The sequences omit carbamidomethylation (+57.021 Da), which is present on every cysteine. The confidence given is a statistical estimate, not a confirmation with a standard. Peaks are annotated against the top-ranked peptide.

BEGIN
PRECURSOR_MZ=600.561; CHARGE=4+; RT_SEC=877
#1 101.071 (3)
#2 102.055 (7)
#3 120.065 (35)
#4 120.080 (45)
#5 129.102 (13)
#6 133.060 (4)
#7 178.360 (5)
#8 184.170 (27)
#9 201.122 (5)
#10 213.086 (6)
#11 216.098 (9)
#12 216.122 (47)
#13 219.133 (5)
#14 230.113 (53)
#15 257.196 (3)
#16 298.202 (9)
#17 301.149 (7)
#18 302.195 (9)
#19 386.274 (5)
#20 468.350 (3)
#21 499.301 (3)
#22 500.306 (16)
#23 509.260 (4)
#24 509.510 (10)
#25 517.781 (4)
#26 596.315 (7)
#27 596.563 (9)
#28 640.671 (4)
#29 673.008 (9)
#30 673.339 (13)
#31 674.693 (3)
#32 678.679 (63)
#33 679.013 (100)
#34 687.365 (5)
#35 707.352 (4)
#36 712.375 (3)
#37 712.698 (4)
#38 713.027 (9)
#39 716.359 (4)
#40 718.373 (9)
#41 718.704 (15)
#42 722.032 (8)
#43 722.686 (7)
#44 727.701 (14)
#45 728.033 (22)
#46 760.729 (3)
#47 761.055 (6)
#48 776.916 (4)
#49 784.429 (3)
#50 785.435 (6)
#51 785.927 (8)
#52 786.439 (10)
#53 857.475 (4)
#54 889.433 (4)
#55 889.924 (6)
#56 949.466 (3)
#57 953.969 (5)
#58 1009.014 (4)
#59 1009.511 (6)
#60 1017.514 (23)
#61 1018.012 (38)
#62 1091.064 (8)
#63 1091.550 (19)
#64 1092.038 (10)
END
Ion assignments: 120.065 -> y1, 219.133 -> y2, 257.196 -> b2, 129.102 -> b2 2+, 517.781 -> b8 2+, 1017.514 -> b17 2+, 678.679 -> b17 3+, 1091.064 -> b18 2+, 727.701 -> b18 3+, 760.729 -> b19 3+, 102.055 -> y1-H2O, 201.122 -> y2-H2O, 509.260 -> b8-NH3 2+, 1009.014 -> b17-NH3 2+, 596.315 -> parent-NH3 4+, 120.080 -> immonium F, 596.563 -> parent-NH3 4+ M+1, 679.013 -> b17 3+ M+1, 728.033 -> b18 3+ M+1, 1009.511 -> b17-NH3 2+ M+1, 1018.012 -> b17 2+ M+1
Call: KKKYEDEINKRTAAENDFVT
Probability correct: 0.90
Mods: none; Bonds covered: 5 of 19; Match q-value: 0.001; Protein: Keratin, type II cytoskeletal 2 epidermal (KRT2, P35908); Observed mass: 2398.215 Da; Cleavage: one end was not made by the enzyme

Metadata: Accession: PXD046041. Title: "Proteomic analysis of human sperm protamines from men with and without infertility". The sample was taken from Homo sapiens. The sample: material: sperm; extract: acid-extracted protamines, gel bands of protamine 1 and 2. The proteins had been digested by chymotrypsin. Mass spectrometer used: Orbitrap Fusion Lumos.